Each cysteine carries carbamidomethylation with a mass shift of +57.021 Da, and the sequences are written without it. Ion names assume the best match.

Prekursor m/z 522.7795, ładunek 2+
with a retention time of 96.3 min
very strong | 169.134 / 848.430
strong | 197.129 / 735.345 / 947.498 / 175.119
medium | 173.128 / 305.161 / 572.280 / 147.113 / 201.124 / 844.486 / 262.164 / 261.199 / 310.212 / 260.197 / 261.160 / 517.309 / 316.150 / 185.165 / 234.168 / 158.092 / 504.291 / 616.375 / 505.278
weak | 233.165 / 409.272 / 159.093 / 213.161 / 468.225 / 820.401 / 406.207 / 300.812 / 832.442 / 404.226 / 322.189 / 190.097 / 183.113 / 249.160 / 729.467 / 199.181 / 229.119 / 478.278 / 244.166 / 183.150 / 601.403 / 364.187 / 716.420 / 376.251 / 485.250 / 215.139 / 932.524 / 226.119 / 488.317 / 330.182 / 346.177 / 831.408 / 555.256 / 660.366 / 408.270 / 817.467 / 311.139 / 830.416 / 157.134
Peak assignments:
  175.12 y1
  322.19 y2
  485.25 y3
  572.28 y4
  735.35 y5
  848.43 y6
  947.50 y7
  197.13 b2
  310.21 b3
  158.09 y1-NH3
  305.16 y2-NH3
  468.23 y3-NH3
  555.26 y4-NH3
  830.42 y6-H2O
  831.41 y6-NH3
  169.13 a2
  185.17 internal-VL-CO
  213.16 internal-VL
  311.14 internal-YF
  346.18 internal-LYS-H2O
  364.19 internal-LYS
Candidate: PVLYSYFR - 99%
PTMs: none; Calculated mass: 1043.5440 Da; Error: +0.4 ppm; Backbone bonds with an ion: 7 of 7; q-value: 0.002; Protein: Maleylacetoacetate isomerase (Gstz1, P57113); Residues: 6-13; Protein's organism: Rattus norvegicus; Order not shown by the fragments: none

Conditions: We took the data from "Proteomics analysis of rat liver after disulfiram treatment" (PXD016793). Sample source (organism): Rattus norvegicus. Sample conditions: strain: Sprague-Dawley; material: liver; treatment: none (standard diet alone); dose: 0 mg/kg body weight; medium: standard diet; time: 12 weeks. The protein sample was treated with trypsin for digestion. Setup: Q Exactive, HCD.